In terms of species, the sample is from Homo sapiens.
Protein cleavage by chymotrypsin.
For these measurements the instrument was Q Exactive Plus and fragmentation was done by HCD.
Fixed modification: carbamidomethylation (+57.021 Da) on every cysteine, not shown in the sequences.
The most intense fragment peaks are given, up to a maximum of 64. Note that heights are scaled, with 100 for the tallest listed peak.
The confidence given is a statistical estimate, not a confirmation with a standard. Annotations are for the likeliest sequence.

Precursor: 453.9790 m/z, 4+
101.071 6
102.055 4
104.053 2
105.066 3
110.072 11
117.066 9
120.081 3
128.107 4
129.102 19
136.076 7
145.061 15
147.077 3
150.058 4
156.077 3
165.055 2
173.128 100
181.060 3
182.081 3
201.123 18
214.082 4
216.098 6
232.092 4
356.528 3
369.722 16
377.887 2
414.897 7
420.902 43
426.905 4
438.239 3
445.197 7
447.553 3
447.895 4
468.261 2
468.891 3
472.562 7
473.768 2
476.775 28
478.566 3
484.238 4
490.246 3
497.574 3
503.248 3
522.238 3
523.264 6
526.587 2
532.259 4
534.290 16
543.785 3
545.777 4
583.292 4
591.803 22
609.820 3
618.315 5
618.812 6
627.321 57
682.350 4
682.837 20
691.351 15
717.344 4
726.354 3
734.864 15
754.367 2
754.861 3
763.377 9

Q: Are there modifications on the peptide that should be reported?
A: No, nothing to report.

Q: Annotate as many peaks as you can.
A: 147.08 -> y1 +Q | 476.78 -> y8^2 | 534.29 -> y9^2 +D | 356.53 -> y9^3 | 591.80 -> y10^2 +D | 627.32 -> y11^2 +A | 691.35 -> y12^2 +Q | 734.86 -> y13^2 +S | 490.25 -> y13^3 | 763.38 -> y14^2 +G | 201.12 -> b2 +SL | 468.26 -> y8-NH3^2 | 583.29 -> y10-NH3^2 | 618.32 -> y11-H2O^2 | 618.81 -> y11-NH3^2 | 682.35 -> y12-H2O^2 | 682.84 -> y12-NH3^2 | 726.35 -> y13-NH3^2 | 754.37 -> y14-H2O^2 | 754.86 -> y14-NH3^2 | 173.13 -> a2 | 117.07 -> int(SG-CO) | 145.06 -> int(SG) | 214.08 -> int(SGS-H2O) | 216.10 -> int(SQ) | 232.09 -> int(SGS) | 101.07 -> immonium Q | 110.07 -> immonium H

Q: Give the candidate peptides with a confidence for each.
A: SLSGSQADDHIARRTAQ
Reliability: very high
Other contenders: -

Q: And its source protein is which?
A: Dihydropyrimidinase-related protein 4 (DPYSL4, O14531), residues 540 to 556.

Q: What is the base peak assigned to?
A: You are looking at a2 at m/z 173.128, which corresponds to the first 2 residues (SL), charge 1+, minus CO.

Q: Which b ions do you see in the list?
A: b2.

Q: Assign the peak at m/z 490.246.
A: The peak at m/z 490.246 belongs to y13^3, i.e. the last 13 residues (SQADDHIARRTAQ), charge 3+.